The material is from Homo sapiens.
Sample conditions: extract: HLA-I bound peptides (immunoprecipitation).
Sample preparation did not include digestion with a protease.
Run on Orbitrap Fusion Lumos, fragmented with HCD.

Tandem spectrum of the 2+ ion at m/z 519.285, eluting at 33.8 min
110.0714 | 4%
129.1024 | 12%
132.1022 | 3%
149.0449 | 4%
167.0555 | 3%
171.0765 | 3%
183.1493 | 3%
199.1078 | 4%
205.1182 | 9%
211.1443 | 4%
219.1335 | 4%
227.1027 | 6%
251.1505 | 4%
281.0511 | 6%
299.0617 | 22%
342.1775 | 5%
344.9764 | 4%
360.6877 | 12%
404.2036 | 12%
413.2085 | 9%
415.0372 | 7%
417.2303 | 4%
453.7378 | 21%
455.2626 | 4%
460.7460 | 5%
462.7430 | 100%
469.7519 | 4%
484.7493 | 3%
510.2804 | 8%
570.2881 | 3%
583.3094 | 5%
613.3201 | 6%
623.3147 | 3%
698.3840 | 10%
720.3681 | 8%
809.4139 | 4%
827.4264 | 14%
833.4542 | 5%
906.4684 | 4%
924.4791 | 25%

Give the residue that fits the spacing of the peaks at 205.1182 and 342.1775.
The gap amounts to 137.0593; the matching residue is histidine (H) at residue mass 137.0589.

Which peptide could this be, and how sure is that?
IPEKDLHSV (prob. 0.99)

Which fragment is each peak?
205.1182 y2 +SV, 342.1775 y3 +H, 455.2626 y4 +L, 570.2881 y5 +D, 698.3840 y6 +K, 827.4264 y7 +E, 924.4791 y8 +P, 462.7430 y8(2+), 211.1443 b2 +IP, 583.3094 b5 +EKD, 833.4542 b7 +LH, 417.2303 b7(2+), 460.7460 b8(2+) +S, 809.4139 y7-H2O, 906.4684 y8-H2O, 453.7378 y8-H2O(2+), 183.1493 a2, 510.2804 precursor-H2O(2+), 199.1078 internal PE-CO, 227.1027 internal PE, 251.1505 internal LH, 720.3681 internal PEKDLH, 110.0714 Imm-H

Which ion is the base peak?
The peak at m/z 462.7430 is the ion y8(2+), which here means the last 8 residues (PEKDLHSV), charge 2+.